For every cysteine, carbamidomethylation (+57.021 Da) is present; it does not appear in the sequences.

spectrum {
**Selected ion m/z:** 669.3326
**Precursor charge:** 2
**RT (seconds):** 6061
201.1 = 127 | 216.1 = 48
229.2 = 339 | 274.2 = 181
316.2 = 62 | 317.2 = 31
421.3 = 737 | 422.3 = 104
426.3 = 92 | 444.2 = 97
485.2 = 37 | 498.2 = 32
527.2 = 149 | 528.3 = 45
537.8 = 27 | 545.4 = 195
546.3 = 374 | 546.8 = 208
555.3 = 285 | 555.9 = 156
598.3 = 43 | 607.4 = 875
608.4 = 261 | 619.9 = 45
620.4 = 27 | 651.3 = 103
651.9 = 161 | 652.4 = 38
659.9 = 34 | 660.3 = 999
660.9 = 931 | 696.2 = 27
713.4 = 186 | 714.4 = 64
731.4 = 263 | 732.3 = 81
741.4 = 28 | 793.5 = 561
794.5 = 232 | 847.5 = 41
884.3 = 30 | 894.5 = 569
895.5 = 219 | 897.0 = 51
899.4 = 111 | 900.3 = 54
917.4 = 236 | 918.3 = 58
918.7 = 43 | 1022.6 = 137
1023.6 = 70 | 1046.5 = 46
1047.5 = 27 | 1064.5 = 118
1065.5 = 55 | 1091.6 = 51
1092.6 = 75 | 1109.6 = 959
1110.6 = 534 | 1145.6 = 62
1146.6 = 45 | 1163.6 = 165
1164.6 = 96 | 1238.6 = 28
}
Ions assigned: [(201.1, "a2"), (229.2, "b2"), (274.2, "y2"), (316.2, "b3"), (421.3, "y3"), (422.3, "y3 M+1"), (426.3, "b4-H2O"), (444.2, "b4"), (527.2, "b5-H2O"), (545.4, "b5"), (546.3, "y8-H2O^2"), (555.3, "y8^2"), (607.4, "y4"), (608.4, "y4 M+1"), (619.9, "y9^2"), (660.3, "precursor-H2O^2"), (713.4, "b6-H2O"), (731.4, "b6"), (732.3, "b6 M+1"), (793.5, "y5"), (794.5, "y5 M+1"), (894.5, "y6"), (895.5, "y6 M+1"), (899.4, "b7-H2O"), (900.3, "b7-H2O M+1"), (917.4, "b7"), (918.3, "b7 M+1"), (1022.6, "y7"), (1023.6, "y7 M+1"), (1046.5, "b8-H2O"), (1064.5, "b8"), (1065.5, "b8 M+1"), (1091.6, "y8-H2O"), (1092.6, "y8-NH3"), (1109.6, "y8"), (1110.6, "y8 M+1"), (1145.6, "b9-H2O"), (1163.6, "b9"), (1164.6, "b9 M+1"), (1238.6, "y9")]
Interpretation: VESQTWWFVR, very strong
PTMs: none | Precursor mass error: -4.3 ppm | Share of listed intensity explained: 81% | Bond coverage: 9 of 9 | Observed mass: 1336.651 Da

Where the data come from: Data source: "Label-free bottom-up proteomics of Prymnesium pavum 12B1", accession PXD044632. The material is from Prymnesium parvum. Sample details: strain: 12B1; material: lyophilized cell pellet; extract: tryptic peptides (urea/SDS lysate). Peptides were produced with trypsin as the protease. Precursors were fragmented using CID; instrument: Orbitrap Fusion. Fragment masses are of low resolution, good to about 0.5 m/z.